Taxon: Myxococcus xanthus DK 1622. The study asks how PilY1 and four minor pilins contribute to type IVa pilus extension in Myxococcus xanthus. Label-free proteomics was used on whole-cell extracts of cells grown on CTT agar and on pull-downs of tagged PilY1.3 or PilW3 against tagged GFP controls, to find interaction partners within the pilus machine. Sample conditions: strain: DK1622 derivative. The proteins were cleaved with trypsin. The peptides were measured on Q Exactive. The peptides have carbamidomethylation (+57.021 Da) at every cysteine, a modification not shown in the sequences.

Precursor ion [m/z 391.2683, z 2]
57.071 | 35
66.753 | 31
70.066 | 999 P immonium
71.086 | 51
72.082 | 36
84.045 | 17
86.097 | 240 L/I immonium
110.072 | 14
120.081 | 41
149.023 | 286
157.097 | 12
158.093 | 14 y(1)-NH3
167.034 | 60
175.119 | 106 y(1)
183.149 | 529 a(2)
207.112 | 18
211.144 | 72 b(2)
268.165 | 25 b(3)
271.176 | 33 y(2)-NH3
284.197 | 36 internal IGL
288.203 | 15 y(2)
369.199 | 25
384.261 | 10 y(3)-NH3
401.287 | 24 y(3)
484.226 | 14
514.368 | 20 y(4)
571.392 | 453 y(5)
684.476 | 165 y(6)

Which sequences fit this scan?
  PIGLLIR (firm, 99%)